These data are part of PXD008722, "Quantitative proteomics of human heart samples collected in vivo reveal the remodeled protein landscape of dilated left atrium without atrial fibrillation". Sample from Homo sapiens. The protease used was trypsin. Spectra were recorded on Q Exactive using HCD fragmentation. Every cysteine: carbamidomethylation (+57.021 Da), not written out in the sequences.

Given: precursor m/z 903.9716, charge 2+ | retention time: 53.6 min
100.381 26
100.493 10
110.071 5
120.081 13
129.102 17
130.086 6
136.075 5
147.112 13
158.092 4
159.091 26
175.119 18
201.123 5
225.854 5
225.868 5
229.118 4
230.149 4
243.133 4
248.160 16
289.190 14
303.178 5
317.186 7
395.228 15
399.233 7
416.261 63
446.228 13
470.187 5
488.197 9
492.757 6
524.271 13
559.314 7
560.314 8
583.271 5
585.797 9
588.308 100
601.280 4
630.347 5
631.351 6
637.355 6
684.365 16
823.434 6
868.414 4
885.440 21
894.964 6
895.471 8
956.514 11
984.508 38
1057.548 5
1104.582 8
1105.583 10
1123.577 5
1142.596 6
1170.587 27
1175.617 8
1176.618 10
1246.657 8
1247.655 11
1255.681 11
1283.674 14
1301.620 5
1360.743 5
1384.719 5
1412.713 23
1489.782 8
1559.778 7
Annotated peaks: 147.112 y1 | 248.160 y2 | 395.228 y3 | 524.271 y4 | 637.355 y5 | 823.434 y6 | 1123.577 y9 | 399.233 b3 | 684.365 b6 | 885.440 b8 | 984.508 b9 | 492.757 b9(2+) | 1170.587 b10 | 585.797 b10(2+) | 1283.674 b11 | 1412.713 b12 | 1559.778 b13 | 129.102 y1-18 | 130.086 y1-17 | 230.149 y2-18 | 868.414 b8-17 | 956.514 a9 | 1142.596 a10 | 1255.681 a11 | 1384.719 a12 | 894.964 precursor-18(2+) | 201.123 int. LD-28 | 229.118 int. LD | 243.133 int. IE | 120.081 imm. F | 159.091 imm. W | 895.471 precursor-18(2+)+i
Putative IDs:
1. RIEGLDSNVWIEFTK (99%)
Modifications: none | Chemical formula: C82H127N21O25 | Calculated mass: 1805.9312 Da | Backbone bonds with an ion: 9 of 14 | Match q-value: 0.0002 | Protein match: Kynurenine--oxoglutarate transaminase 3 (KYAT3, Q6YP21) | Protein positions: 44-58 | Measured neutral mass: 1805.929 Da | Residues the ladder does not order: R1-E3, G4-D6, S7-N8